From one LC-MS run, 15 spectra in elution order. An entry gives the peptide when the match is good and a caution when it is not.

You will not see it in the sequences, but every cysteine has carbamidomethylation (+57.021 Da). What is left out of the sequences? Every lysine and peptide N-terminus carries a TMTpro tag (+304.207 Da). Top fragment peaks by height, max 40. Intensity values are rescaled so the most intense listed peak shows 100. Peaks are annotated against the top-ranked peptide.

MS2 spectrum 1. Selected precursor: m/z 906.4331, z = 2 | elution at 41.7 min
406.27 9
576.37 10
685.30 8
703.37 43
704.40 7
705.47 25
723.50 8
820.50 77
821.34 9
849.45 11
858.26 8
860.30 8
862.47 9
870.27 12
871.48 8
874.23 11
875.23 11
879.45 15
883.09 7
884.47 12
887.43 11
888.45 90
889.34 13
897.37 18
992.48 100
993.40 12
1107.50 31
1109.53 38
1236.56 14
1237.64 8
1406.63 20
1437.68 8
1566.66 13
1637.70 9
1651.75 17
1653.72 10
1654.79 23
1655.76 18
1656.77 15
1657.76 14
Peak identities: 703.37 (y6), 992.48 (y9), 1107.50 (y10), 1236.56 (y11), 1406.63 (y13), 406.27 (b1), 576.37 (b3), 705.47 (b4), 820.50 (b5), 1109.53 (b8), 1237.64 (b9), 1437.68 (b11), 1566.66 (b12), 1637.70 (b13), 685.30 (y6-H2O), 887.43 (y8-H2O), 888.45 (y8-NH3), 879.45 (a6), 897.37 (parent-H2O²⁺), 704.40 (y6 iso1), 821.34 (b5 iso1), 889.34 (y8-NH3 iso1), 993.40 (y9 iso1)
Candidate: TGLEN[+0.9840]SSDQAEEAR [secure]
Chemical formula: C66[13C]7H119N19[15N]2O32; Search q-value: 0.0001; Source protein: Division initiation protein (KY5_1114c, A0A291Q3E7)

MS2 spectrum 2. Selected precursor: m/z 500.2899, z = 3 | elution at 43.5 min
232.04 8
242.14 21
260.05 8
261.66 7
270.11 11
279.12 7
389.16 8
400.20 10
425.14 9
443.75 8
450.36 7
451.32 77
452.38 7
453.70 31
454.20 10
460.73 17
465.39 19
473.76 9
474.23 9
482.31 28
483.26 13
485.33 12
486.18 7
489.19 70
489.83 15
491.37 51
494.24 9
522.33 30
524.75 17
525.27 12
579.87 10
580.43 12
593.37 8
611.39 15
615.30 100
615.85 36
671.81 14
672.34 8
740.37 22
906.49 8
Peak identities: 451.32 (y1), 522.33 (y2), 261.66 (y2²⁺), 593.37 (y3), 389.16 (y5²⁺), 453.70 (b6²⁺), 489.19 (b7²⁺), 524.75 (b8²⁺), 494.24 (parent-H2O³⁺), 452.38 (y1 iso1)
Candidate: MSPTPSAAK picked at isotope +1 [outside chance]

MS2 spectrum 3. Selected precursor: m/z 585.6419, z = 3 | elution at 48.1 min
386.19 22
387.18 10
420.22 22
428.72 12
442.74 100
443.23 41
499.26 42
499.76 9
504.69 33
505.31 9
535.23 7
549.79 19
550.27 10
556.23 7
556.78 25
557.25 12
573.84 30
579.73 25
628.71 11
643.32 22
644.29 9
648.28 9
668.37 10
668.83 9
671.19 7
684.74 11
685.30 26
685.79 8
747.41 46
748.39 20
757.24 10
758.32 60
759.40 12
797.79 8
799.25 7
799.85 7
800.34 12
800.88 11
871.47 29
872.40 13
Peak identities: 386.19 (y3), 499.26 (y4), 556.23 (y5), 643.32 (y6), 758.32 (y7), 871.47 (y8), 504.69 (y9²⁺), 668.37 (y13²⁺), 420.22 (b1), 648.28 (b4), 747.41 (b5), 442.74 (b6²⁺), 499.76 (b7²⁺), 556.78 (b8²⁺), 628.71 (b10²⁺), 685.30 (b11²⁺), 579.73 (parent-H2O³⁺), 644.29 (y6 iso1), 748.39 (b5 iso1), 759.40 (y7 iso1), 872.40 (y8 iso1)
Candidate: DNGGVHIN[+0.9840]SGIPNR [favoured]; DNGGVHINSGIPN[+0.9840]R [outside chance]
These differ only in where the modification sits.

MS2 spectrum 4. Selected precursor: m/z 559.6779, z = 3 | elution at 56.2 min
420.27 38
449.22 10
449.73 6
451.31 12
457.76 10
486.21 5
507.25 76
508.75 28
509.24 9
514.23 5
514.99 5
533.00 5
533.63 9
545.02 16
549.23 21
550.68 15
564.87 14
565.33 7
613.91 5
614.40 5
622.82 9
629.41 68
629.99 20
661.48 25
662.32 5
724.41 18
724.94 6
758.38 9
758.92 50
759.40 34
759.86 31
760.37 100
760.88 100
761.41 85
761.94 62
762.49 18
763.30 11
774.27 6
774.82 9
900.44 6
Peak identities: 451.31 (y1), 661.48 (y3), 457.76 (y5²⁺), 514.23 (y6²⁺), 564.87 (y7²⁺), 629.41 (y8²⁺), 420.27 (b1), 549.23 (b2), 508.75 (b6²⁺), 613.91 (b8²⁺), 662.32 (y3 iso1)
Candidate: N[+0.9840]ETIPRPIK [secure]
Chemical formula: C63[13C]14H131N15[15N]4O21; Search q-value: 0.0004; Source protein: DNA-directed RNA polymerase subunit beta' (rpoC, A0ABY3WDV2)

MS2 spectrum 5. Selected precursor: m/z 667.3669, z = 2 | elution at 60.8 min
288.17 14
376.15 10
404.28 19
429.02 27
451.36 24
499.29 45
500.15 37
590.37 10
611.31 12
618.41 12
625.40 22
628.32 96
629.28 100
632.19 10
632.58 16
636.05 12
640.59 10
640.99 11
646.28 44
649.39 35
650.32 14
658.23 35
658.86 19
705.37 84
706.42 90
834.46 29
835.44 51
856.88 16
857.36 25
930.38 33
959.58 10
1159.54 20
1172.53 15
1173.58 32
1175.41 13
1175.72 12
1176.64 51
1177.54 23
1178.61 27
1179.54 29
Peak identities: 499.29 (y4), 628.32 (y5), 404.28 (b1), 590.37 (b2), 705.37 (b3), 834.46 (b4), 611.31 (y5-NH3), 376.15 (a1), 658.23 (parent-H2O²⁺)
Candidate: VWDEPVQR picked at isotope +1 [probable]
Chemical formula: C54[13C]7H94N14[15N]2O17; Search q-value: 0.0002

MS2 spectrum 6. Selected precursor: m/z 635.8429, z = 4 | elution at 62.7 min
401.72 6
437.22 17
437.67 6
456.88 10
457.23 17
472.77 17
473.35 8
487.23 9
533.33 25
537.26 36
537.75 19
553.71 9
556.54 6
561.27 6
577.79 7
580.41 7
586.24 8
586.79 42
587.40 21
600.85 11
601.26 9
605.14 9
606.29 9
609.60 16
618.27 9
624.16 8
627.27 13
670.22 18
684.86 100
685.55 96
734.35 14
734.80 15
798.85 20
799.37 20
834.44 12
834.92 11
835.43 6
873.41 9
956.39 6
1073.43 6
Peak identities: 561.27 (y5), 684.86 (y9²⁺), 457.23 (y9³⁺), 734.80 (y10²⁺), 799.37 (y11²⁺), 834.44 (y12²⁺), 580.41 (y13³⁺), 956.39 (y15²⁺), 670.22 (y16³⁺), 533.33 (b2), 401.72 (b5²⁺), 873.41 (b6), 1073.43 (b8), 537.26 (b8²⁺), 586.79 (b9²⁺), 577.79 (b9-H2O²⁺)
Candidate: DLPN[+0.9840]GAAEVPDKYTGEVR [probable]
Chemical formula: C99[13C]14H180N24[15N]4O37; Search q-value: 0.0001; Source protein: DNA topoisomerase 1 (topA, A0A291QD26)

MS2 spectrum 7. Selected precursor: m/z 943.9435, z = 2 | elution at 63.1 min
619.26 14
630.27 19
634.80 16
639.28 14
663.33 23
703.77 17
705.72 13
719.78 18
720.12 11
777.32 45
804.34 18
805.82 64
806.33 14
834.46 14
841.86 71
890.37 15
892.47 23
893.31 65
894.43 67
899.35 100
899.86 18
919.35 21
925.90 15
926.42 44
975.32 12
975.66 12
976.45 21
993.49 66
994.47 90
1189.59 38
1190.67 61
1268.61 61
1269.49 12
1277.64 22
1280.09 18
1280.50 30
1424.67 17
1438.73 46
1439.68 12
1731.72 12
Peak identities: 893.31 (y8), 994.47 (y9), 892.47 (b5), 993.49 (b6), 1189.59 (b8), 841.86 (b12²⁺), 976.45 (y9-H2O or b6-NH3)
Candidate: HAESYTPVSFEEDA picked at isotope +1 [secure]
Chemical formula: C77[13C]7H121N17[15N]2O30; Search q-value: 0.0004; Source protein: Uncharacterized protein (KY5_4693c, A0A291QDD6)

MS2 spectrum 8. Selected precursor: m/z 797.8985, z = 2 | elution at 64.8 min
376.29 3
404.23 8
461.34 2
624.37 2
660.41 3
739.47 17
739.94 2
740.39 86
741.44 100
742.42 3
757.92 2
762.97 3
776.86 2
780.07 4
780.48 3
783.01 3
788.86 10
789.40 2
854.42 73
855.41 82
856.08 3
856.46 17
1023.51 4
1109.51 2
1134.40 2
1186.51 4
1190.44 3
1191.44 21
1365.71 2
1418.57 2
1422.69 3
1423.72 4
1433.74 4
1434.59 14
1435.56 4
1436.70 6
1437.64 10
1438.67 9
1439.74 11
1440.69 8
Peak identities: 740.39 (y6), 855.41 (y7), 1190.44 (y10), 404.23 (b1), 461.34 (b2), 624.37 (b3), 739.47 (b4), 854.42 (b5), 376.29 (a1)
Candidate: VGYDDPAYFSR picked at isotope +1 [secure]
Chemical formula: C67[13C]7H105N15[15N]2O22; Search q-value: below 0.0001

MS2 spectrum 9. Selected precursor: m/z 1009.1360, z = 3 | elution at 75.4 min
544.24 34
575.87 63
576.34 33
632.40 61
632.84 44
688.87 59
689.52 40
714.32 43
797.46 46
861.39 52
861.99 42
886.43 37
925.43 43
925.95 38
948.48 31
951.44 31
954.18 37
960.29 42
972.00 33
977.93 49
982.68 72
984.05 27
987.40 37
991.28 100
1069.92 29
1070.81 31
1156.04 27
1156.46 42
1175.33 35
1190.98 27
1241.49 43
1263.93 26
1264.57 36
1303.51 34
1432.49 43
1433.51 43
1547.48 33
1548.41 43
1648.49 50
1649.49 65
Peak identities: 714.32 (y5), 886.43 (y7), 1175.33 (y9), 1303.51 (y10), 1432.49 (y11), 1547.48 (y12), 1648.49 (y13), 575.87 (b9²⁺), 632.40 (b10²⁺), 688.87 (b11²⁺), 861.39 (b14²⁺), 925.43 (b15²⁺), 1069.92 (b17²⁺), 1156.46 (b19²⁺), 1264.57 (b21²⁺), 1190.98 (b20-H2O²⁺ or b20-NH3²⁺), 1433.51 (y11 iso1)
Candidate: LAPHLGAADLLTDEQCEGDSECYR picked at isotope +1 [favoured]

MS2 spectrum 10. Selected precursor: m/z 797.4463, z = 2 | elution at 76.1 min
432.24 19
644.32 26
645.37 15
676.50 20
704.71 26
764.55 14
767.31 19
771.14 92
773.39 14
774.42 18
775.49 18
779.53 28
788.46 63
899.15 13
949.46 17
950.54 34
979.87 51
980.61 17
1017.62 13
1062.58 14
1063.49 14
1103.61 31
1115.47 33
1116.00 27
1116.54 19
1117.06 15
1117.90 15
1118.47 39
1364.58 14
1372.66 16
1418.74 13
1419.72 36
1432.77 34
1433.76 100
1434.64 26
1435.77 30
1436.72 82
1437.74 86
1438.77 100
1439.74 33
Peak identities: 644.32 (y6), 773.39 (y7), 949.46 (b6), 1062.58 (b7), 1418.74 (b11)
Candidate: GETVEEISGLVR picked at isotope +1 [uncertain]

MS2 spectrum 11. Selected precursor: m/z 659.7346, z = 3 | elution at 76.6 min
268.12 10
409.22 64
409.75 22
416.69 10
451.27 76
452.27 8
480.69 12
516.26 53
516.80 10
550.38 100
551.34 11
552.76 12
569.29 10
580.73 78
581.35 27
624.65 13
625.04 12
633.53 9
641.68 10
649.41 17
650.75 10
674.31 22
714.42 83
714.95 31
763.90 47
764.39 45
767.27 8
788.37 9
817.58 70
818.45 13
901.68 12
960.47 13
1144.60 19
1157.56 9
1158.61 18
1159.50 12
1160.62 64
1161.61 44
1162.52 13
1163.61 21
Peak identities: 451.27 (y1), 550.38 (y2), 649.41 (y3), 817.58 (y5), 409.22 (y5²⁺), 416.69 (b5²⁺), 960.47 (b6), 480.69 (b6²⁺), 516.26 (b7²⁺), 1160.62 (b8), 580.73 (b8²⁺), 714.42 (b11²⁺), 763.90 (b12²⁺), 452.27 (y1 iso1), 551.34 (y2 iso1), 818.45 (y5 iso1), 1161.61 (b8 iso1)
Candidate: SVIDLQAEPAVVK [probable]
Chemical formula: C77[13C]14H155N17[15N]4O26; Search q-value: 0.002; Source protein: Small ribosomal subunit protein bS6 (rpsF, A0ABY3WY54)

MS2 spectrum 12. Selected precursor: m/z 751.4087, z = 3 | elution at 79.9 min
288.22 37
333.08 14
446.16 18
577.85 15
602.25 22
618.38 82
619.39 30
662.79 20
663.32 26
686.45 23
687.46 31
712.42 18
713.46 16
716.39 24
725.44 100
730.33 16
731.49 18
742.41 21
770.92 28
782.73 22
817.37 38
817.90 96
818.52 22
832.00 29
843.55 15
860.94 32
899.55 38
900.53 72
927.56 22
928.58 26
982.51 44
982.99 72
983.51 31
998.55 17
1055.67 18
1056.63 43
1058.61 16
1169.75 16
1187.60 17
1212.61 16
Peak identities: 288.22 (y2), 1058.61 (y9), 1187.60 (y10), 662.79 (y11²⁺), 817.90 (y14²⁺), 618.38 (b3), 731.49 (b4), 927.56 (b6), 982.99 (b15²⁺), 712.42 (y6 or y12²⁺), 619.39 (b3 iso1)
Candidate: VVDIPVHECGEPLVDLR picked at isotope +1 [secure]
Chemical formula: C93[13C]7H164N24[15N]2O30S; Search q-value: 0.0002; Source protein: D-alanyl-D-alanine dipeptidase (KY5_0472c, A0A291Q189)

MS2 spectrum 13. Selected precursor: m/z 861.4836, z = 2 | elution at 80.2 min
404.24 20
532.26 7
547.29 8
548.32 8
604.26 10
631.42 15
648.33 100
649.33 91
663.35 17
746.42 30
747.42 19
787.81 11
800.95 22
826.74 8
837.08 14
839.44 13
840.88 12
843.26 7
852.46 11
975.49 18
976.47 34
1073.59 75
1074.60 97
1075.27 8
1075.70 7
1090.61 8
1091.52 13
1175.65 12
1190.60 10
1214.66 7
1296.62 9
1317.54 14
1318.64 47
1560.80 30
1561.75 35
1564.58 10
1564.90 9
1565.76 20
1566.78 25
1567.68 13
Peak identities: 547.29 (y4), 648.33 (y5), 975.49 (y8), 1090.61 (y9), 1317.54 (y12), 404.24 (b1), 532.26 (b3), 631.42 (b4), 746.42 (b5), 1073.59 (b8), 747.42 (b5 iso1)
Candidate: VGAVDVLDTPQFR picked at isotope +1 [secure]
Chemical formula: C71[13C]7H126N18[15N]2O23; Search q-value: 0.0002; Source protein: Nucleoside ABC transporter, periplasmic nucleoside-binding protein (KY5_1470, A0A291Q4M9)

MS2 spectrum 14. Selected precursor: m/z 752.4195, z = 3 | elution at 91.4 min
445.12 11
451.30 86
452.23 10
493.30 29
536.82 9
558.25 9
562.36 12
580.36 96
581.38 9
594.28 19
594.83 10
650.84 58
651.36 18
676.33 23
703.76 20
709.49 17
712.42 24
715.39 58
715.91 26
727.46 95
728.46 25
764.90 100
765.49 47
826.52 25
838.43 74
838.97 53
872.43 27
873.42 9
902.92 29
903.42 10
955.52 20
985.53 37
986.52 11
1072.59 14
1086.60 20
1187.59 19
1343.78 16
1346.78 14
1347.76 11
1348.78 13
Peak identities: 451.30 (y1), 580.36 (y2), 727.46 (y3), 826.52 (y4), 955.52 (y5), 676.33 (b4), 872.43 (b6), 985.53 (b7), 493.30 (b7²⁺), 1072.59 (b8), 536.82 (b8²⁺), 1187.59 (b9), 594.28 (b9²⁺), 650.84 (b10²⁺), 715.39 (b11²⁺), 764.90 (b12²⁺), 838.43 (b13²⁺), 562.36 (y2-H2O), 709.49 (y3-H2O), 902.92 (b14²⁺ or y14-H2O²⁺), 452.23 (y1 iso1), 581.38 (y2 iso1), 728.46 (y3 iso1), 873.42 (b6 iso1), 986.52 (b7 iso1)
Candidate: QAGDPVLSDIEVFEK [secure]
Chemical formula: C89[13C]14H165N19[15N]4O32; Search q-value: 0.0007; Source protein: Dipeptide-binding ABC transporter, periplasmic substrate-binding component (KY5_5211, A0A291QEU3)

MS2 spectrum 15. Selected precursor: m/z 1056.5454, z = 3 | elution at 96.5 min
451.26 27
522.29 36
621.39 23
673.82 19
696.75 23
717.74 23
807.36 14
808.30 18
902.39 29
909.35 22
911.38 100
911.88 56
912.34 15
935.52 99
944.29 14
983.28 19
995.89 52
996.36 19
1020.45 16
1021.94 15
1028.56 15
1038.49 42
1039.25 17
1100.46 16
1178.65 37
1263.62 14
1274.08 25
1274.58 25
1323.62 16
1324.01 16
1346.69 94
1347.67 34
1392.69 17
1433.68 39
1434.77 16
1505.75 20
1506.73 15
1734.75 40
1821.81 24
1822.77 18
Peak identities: 451.26 (y1), 522.29 (y2), 621.39 (y3), 807.36 (y4), 935.52 (y5), 1178.65 (y8), 1346.69 (y10), 673.82 (y10²⁺), 1433.68 (y11), 717.74 (y11²⁺), 808.30 (b4), 1100.46 (b6), 1263.62 (b7), 1392.69 (b8), 696.75 (b8²⁺), 1505.75 (b9), 1734.75 (b11), 1821.81 (b12), 911.38 (b12²⁺), 995.89 (b14²⁺), 1274.08 (b19²⁺), 1323.62 (b20²⁺), 902.39 (b12-H2O²⁺), 1347.67 (y10 iso1), 1434.77 (y11 iso1), 1506.73 (b9 iso1), 1822.77 (b12 iso1)
Candidate: NLFEYEYELTQSPAGAN[+0.9840]QWVAK [probable]
Chemical formula: C133[13C]14H217N29[15N]4O44; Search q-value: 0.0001; Source protein: Catalase-peroxidase (katG, A0A291Q0V3)

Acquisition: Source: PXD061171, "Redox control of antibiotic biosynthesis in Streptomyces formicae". The sample is from Streptomyces formicae. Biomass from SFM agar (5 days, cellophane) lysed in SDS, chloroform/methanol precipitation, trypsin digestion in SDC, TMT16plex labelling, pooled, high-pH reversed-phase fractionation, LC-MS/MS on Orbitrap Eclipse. The sample: material: whole-cell biomass; medium: SFM agar; time: 5 days growth. The protease used was trypsin. The fragmentation method was CID, and the measurements were made on Orbitrap Eclipse. MS2 resolution: low (0.5 m/z tolerance).